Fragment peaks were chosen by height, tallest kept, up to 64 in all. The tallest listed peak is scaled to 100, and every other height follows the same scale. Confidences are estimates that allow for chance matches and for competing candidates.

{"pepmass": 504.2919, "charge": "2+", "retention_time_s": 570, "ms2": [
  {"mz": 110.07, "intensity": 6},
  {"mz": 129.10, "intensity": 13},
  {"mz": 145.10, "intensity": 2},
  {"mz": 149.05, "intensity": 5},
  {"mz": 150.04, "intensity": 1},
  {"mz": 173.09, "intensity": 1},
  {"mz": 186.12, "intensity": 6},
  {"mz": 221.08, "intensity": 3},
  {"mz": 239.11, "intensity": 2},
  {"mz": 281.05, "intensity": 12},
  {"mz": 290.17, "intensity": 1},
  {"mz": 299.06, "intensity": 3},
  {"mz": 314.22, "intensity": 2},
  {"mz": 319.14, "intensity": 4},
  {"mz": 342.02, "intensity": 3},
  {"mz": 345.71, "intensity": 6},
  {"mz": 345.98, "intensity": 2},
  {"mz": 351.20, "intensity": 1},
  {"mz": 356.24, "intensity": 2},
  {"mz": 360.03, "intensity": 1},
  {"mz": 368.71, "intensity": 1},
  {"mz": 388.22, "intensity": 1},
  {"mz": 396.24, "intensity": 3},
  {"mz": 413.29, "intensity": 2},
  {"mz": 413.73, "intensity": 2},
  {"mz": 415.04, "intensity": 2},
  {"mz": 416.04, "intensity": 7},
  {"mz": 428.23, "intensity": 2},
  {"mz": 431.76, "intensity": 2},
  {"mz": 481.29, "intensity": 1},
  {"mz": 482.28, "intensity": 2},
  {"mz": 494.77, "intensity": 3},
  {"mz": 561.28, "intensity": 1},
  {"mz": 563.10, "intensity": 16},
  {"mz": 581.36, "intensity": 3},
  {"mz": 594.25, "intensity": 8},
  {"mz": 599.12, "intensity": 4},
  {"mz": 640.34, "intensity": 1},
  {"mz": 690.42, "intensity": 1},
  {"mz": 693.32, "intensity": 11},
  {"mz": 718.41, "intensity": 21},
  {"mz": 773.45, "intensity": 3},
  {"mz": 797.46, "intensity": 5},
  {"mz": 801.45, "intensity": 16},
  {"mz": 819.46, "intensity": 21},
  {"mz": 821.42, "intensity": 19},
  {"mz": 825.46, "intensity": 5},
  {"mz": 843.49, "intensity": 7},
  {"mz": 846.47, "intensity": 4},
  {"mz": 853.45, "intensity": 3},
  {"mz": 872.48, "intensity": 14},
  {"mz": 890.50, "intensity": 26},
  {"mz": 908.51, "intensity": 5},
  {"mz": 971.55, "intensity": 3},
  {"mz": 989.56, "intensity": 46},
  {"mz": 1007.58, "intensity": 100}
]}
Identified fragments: 290.17 y3 | 356.24 b3 | 581.36 b5 | 718.41 b6 | 819.46 b7 | 890.50 b8 | 351.20 b6-NH3++ | 801.45 b7-H2O | 872.48 b8-H2O | 690.42 a6 | 1007.58 parent | 110.07 immonium H
Assignment: RKAPQHTAV (very strong, 99%)
Chemical formula: C43H74N16O12
Error: +2.0 ppm
Backbone bonds with an ion: 5 of 8
From protein: 26S proteasome non-ATPase regulatory subunit 3 (PSMD3, O43242)
Residues: 314-322
Taxon: Homo sapiens
Observed mass: 1006.569 Da

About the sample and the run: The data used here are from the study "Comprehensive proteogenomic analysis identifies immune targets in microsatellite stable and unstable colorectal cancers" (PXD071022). The sample material stems from Homo sapiens. Data were acquired on peptides that had not been treated with a protease. For these measurements the instrument was Orbitrap Ascend.